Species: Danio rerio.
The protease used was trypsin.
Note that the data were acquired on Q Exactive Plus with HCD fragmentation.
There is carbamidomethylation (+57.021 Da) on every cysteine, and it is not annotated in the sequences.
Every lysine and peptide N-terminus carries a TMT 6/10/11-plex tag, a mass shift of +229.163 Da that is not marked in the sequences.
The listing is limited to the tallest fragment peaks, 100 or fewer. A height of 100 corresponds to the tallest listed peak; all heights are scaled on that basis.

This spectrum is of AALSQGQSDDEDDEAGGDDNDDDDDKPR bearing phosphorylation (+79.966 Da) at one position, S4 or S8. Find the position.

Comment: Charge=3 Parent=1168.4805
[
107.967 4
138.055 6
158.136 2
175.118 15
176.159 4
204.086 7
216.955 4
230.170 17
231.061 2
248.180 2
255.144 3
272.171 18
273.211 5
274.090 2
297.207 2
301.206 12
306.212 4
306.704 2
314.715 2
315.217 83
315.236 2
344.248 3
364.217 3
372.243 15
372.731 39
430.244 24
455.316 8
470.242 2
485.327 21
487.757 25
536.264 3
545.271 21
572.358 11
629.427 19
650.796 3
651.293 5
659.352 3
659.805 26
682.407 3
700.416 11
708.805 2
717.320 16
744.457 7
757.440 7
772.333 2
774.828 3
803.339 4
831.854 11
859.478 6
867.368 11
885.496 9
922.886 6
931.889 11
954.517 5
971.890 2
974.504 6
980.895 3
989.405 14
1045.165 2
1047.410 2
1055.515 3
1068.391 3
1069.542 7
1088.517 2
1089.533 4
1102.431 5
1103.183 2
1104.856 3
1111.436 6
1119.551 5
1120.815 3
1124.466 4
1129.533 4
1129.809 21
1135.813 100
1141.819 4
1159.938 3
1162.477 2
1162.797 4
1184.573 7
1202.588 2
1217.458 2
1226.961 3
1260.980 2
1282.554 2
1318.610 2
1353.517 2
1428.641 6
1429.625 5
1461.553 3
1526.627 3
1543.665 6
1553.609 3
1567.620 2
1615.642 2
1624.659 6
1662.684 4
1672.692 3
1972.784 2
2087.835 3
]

S8 is the modified position, so the peptide reads AALSQGQS[Phospho]DDEDDEAGGDDNDDDDDKPR. S8, not S4, is consistent with b4 at 572.358, b5 at 700.416 and b7 at 885.496.

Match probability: 99%
Peak identities:
175.118	y1
230.170	intact tag
231.061	internal-DD
255.144	y2-NH3
272.171	y2
273.211	a1
301.206	b1
306.704	y3-NH3 2+
315.217	y3 2+
344.248	a2
364.217	y4-NH3 2+
372.243	b2
372.731	y4 2+
430.244	y5 2+
455.316	internal-KP
485.327	b3
487.757	y6 2+
536.264	y7-H2O 2+
545.271	y7 2+
572.358	b4
629.427	y3
650.796	y9-H2O 2+
651.293	y9-NH3 2+
659.805	y9 2+
682.407	b5-H2O
700.416	b5
708.805	y10-NH3 2+
717.320	y10 2+
744.457	y4
757.440	b6
774.828	y11 2+
803.339	y12 2+
831.854	y13 2+
859.478	y5
867.368	y14 2+
885.496	b7
922.886	y15-H2O 2+
931.889	y15 2+
954.517	b8-H3PO4
974.504	y6
980.895	y16-NH3 2+
989.405	y16 2+
1069.542	b9-H3PO4
1089.533	y7
1102.431	y18-H2O 2+
1111.436	y18 2+
1135.813	precursor-H3PO4 3+
1159.938	y19-H2O 2+
1162.477	precursor-H2O 3+
1162.797	precursor-NH3 3+
1184.573	b10-H3PO4
1217.458	y20-H2O 2+
1260.980	y21-H3PO4 2+
1282.554	b10
1318.610	y9
1353.517	y23-H3PO4 2+
1428.641	b12-H3PO4
1526.627	b12
1543.665	b13-H3PO4
1662.684	y13
2087.835	b19-H3PO4